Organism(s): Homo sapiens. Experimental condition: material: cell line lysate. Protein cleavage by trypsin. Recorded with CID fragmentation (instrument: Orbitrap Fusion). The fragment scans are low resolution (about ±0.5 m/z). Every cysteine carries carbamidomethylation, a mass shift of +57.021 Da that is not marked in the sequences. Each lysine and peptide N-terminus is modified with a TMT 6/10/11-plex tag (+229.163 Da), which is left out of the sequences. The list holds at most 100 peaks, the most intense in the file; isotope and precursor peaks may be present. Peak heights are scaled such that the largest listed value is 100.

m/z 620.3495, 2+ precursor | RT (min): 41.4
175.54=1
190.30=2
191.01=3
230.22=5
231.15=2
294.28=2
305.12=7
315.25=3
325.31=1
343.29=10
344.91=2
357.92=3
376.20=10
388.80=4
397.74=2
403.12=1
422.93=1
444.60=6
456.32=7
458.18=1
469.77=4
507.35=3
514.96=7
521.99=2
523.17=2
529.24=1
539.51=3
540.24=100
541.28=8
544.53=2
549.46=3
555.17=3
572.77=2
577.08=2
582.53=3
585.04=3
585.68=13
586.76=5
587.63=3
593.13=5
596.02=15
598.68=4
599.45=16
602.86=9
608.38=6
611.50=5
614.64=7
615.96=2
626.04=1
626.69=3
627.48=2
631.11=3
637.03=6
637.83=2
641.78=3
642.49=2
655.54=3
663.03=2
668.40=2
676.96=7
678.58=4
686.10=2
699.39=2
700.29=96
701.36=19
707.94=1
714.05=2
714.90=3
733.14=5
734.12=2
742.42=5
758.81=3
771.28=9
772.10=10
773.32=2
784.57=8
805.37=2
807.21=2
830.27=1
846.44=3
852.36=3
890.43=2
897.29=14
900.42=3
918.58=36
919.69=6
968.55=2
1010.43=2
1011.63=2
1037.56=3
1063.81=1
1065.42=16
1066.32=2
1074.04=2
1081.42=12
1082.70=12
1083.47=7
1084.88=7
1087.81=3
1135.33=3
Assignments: 540.24: y4, 784.57: y6, 897.29: y7, 343.29: b1, 456.32: b2, 700.29: b4, 771.28: b5, 918.58: b6, 1065.42: b7, 305.12: y2-NH3, 900.42: b6-H2O, 315.25: a1, 541.28: y4 isotope, 701.36: b4 isotope, 919.69: b6 isotope, 1066.32: b7 isotope
Leading candidate: LLEDAFFR
Reliability: confident, 99%
Modified residues: only the fixed ones; Chemical formula: C56[13C]4H91N12[15N]O15; Calculated monoisotopic mass: 1238.6862 Da; Cleavages seen: 6 of 7; Protein: Probable ATP-dependent RNA helicase DHX34 (DHX34, Q14147); Measured neutral mass: 1238.684 Da